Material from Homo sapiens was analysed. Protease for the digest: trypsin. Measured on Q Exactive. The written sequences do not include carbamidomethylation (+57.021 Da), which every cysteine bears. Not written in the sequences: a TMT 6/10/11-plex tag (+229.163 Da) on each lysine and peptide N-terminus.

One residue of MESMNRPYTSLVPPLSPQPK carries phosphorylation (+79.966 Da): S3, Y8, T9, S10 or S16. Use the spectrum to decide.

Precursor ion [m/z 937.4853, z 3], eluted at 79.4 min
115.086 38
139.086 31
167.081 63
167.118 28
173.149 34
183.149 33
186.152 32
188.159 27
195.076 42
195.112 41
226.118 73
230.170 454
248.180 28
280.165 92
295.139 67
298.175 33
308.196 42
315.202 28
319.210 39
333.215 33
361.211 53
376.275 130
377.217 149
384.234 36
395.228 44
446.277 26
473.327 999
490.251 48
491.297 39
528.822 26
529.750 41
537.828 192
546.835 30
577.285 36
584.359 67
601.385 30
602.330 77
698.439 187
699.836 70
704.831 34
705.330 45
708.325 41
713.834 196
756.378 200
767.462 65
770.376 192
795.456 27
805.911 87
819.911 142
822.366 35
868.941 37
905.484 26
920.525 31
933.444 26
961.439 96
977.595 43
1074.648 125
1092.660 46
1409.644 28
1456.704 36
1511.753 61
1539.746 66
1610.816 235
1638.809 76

What is seen for b10++ at 713.834, b11++ at 770.376 and b12++ at 819.911 fits S16 and does not fit S10. What is seen for b10++ at 713.834, b11++ at 770.376 and b12++ at 819.911 fits S16 and does not fit T9. There is a fit between b10++ at 713.834, b11++ at 770.376 and b12++ at 819.911 and S16, and none between b10++ at 713.834, b11++ at 770.376 and b12++ at 819.911 and Y8. MESMNRPYTSLVPPLS(ph)PQPK, with S16 as the site.

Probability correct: 99%
Fragment matches: 167.118 (int. PP-CO), 195.112 (int. PP), 226.118 (int. PQ), 230.170 (tag ion), 308.196 (int. PPL), 333.215 (a1), 361.211 (b1), 376.275 (y1), 384.234 (y5-H3PO4++), 473.327 (y2), 490.251 (b2), 529.750 (b7-NH3++), 537.828 (y8-H3PO4++), 577.285 (b3), 584.359 (y3-NH3), 601.385 (y3), 698.439 (y4), 704.831 (b10-H2O++), 705.330 (b10-H2O++ iso1), 708.325 (b4), 713.834 (b10++), 767.462 (y5-H3PO4), 770.376 (b11++), 819.911 (b12++), 822.366 (b5), 961.439 (b6-NH3), 977.595 (y7-H3PO4), 1074.648 (y8-H3PO4), 1409.644 (b10-NH3), 1511.753 (a11), 1539.746 (b11), 1610.816 (a12), 1638.809 (b12)